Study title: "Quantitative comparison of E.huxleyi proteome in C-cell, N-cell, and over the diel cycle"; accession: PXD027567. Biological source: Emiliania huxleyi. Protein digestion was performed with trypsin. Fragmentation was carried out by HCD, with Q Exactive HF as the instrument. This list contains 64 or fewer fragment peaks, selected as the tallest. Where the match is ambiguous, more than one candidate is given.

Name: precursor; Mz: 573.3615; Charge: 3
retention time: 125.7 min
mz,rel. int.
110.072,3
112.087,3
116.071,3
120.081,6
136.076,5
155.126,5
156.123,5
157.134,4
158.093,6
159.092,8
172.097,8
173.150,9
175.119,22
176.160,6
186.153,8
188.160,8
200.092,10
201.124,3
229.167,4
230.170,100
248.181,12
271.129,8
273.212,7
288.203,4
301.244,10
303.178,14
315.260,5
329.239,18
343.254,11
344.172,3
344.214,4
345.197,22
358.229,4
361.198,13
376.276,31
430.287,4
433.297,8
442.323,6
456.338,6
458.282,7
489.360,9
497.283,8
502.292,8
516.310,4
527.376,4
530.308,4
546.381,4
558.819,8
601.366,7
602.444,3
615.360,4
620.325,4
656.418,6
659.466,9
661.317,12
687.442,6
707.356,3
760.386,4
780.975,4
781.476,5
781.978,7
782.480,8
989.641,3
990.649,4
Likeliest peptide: (tmt)-DLDK(tmt)EGLLK(tmt) (0.99)
Modifications: a TMT 6/10/11-plex tag on the N-terminus, a TMT 6/10/11-plex tag on K4 and a TMT 6/10/11-plex tag on K9 | Chemical formula: C69[13C]12H139N14[15N]3O22 | Monoisotopic mass: 1717.0594 Da | Matched intensity: 37% | Protein's organism: Emiliania huxleyi | Neutral mass: 1717.063 Da | Residues whose order the peaks leave open: D3-E5
Fragment matches: 376.276 -> y1, 489.360 -> y2, 602.444 -> y3, 659.466 -> y4, 687.442 -> y8++, 345.197 -> b1, 458.282 -> b2, 530.308 -> b5++, 558.819 -> b6++, 615.360 -> b7++, 430.287 -> a2, 230.170 -> whole tag